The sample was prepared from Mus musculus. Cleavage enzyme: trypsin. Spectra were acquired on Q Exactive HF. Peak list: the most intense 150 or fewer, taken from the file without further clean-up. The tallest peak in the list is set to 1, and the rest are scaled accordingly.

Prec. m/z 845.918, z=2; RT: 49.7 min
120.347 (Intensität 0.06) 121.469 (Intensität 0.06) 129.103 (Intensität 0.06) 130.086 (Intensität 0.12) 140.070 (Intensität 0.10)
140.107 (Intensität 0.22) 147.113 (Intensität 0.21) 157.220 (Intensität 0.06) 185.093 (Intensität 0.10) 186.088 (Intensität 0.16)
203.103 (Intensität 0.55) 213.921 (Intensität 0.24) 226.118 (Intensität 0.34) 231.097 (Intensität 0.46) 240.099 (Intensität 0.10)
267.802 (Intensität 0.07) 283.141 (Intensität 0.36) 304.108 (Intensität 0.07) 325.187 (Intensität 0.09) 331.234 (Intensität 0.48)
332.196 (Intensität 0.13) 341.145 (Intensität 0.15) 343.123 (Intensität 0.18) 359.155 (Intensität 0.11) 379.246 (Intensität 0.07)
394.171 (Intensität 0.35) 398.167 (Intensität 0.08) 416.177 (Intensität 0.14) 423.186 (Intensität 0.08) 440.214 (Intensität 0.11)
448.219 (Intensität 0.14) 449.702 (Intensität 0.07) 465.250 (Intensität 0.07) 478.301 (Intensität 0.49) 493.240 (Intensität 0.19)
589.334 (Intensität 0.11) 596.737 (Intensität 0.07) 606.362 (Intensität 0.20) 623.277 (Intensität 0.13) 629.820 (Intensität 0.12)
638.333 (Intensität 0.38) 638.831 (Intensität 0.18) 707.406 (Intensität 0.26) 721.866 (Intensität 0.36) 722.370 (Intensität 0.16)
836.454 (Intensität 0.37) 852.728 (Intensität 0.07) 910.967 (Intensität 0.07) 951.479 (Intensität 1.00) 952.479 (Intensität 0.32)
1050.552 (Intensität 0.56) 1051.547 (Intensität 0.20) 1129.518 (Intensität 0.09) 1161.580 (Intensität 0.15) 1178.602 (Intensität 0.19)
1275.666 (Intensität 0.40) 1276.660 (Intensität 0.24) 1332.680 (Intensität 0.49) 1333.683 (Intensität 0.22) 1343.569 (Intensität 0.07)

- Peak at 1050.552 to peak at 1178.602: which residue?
  Gap of 128.050 observed, consistent with residue mass 128.059 for glutamine (Q).

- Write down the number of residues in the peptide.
  14 amino acid residues.

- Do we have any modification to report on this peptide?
  Modified: yes (propionylation on K13).

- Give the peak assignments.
  y1+	147.113
y2+	331.234
y3+	478.301
y4+	606.362
y5+	707.406
y6+	836.454
y7+	951.479
y8+	1050.552
y9+	1178.602
y10+	1275.666
y10++	638.333
y11+	1332.680
b2+	231.097
b3+	359.155
b4+	416.177
y1-H2O+	129.103
y1-NH3+	130.086
y4-NH3+	589.334
y9-NH3+	1161.580
y10-NH3++	629.820
y12-H2O++	721.866
b3-H2O+	341.145
b4-H2O+	398.167
b6-H2O+	623.277
b12-NH3+	1343.569
a2+	203.103
internal QG	186.088
internal PQ	226.118
internal QGP	283.141
internal PQV	325.187
internal FK(prop)	332.196
internal PQVD	440.214
y10++ isotope	638.831
y12-H2O++ isotope	722.370
y7+ isotope	952.479
y8+ isotope	1051.547
y10+ isotope	1276.660
y11+ isotope	1333.683

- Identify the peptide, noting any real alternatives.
  TEQGPQVDETQFK(prop)K
Confidence: 90%
Competing matches: -

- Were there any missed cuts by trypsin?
  No site was missed.

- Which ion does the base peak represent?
  m/z 951.479 is due to y7+, that is, the last 7 residues (DETQFKK), charge 1+.

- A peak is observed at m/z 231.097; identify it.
  The ion b2+ gives the peak at m/z 231.097; it corresponds to the first 2 residues (TE), charge 1+.